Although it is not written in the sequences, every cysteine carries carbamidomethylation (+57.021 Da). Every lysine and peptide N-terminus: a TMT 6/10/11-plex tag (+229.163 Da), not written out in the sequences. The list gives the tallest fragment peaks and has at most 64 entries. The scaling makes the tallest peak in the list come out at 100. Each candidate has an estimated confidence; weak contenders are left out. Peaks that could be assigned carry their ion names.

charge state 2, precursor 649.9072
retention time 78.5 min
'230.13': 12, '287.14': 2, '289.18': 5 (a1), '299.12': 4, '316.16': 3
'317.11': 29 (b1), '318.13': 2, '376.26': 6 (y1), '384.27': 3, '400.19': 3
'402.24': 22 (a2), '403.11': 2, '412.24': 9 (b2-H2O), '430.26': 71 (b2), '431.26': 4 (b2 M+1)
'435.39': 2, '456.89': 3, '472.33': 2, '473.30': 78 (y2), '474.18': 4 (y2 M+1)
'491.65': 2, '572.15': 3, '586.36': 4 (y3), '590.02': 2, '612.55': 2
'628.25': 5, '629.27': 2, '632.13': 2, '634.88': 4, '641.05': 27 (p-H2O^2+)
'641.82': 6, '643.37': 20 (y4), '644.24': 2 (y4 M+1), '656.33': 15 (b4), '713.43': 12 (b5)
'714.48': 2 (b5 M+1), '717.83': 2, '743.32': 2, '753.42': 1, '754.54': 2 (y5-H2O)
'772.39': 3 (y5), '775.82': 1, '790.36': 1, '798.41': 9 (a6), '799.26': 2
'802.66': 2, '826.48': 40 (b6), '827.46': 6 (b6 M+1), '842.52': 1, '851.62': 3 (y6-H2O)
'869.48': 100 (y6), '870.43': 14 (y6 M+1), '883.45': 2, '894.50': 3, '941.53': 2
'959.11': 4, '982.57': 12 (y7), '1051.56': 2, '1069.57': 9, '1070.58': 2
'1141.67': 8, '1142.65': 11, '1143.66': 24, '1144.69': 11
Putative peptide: SLPEGLPK
Posterior probability: 99%
Close rivals: none close
Mods: only the fixed ones
Molecular formula: C54[13C]8H105N11[15N]2O16
Calculated mass: 1297.8011 Da
Mass error: -1.0 ppm
Cleavages seen: 7 of 7
Protein match: Neurofilament heavy polypeptide (NEFH, P12036)
Location: 421-428
Observed mass: 1297.800 Da
Termini: one end was not made by the enzyme
Order not shown by the fragments: none

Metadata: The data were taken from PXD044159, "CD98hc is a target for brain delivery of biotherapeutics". The origin of the sample is Homo sapiens. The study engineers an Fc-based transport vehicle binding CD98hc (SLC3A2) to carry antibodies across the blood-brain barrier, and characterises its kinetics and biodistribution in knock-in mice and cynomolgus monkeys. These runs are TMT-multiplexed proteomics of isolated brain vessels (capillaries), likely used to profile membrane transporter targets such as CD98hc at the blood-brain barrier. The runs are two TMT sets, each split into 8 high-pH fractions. Proteins were cut into peptides with trypsin. Fragmentation by CID; spectra measured on Orbitrap Fusion. Fragment masses are of low resolution, good to about 0.5 m/z.